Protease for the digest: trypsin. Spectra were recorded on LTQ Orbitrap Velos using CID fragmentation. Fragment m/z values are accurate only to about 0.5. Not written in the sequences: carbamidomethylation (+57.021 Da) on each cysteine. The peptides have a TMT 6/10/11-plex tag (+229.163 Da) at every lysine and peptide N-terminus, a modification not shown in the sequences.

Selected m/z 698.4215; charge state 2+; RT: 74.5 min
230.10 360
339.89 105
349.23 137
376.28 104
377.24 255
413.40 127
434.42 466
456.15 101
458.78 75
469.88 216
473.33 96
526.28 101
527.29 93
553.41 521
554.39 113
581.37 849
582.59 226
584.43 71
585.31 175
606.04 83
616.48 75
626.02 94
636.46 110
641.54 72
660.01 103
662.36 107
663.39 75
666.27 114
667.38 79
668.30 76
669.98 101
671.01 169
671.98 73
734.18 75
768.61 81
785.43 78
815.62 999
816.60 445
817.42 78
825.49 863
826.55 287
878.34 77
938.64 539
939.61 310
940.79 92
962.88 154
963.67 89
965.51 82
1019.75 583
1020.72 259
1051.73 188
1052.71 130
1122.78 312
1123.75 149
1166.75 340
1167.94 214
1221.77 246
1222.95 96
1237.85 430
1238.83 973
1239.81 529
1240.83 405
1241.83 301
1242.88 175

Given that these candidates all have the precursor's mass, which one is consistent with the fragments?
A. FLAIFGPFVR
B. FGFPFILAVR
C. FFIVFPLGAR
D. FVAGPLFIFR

The answer is B. How many b and y ions does each candidate match? 5 for A, 12 for B, 4 for C and 4 for D.

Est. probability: 99%
Annotated peaks: a1 (349.23), b1 (377.24), b2 (434.42), a3 (553.41), b3 (581.37), y7 (815.62), y7 M+1 (816.60), b5 (825.49), b5 M+1 (826.55), b6 (938.64), b6 M+1 (939.61), y9 (1019.75), y9 M+1 (1020.72), b7 (1051.73), b7 M+1 (1052.71), b8 (1122.78), b8 M+1 (1123.75), b9 (1221.77), b9 M+1 (1222.95)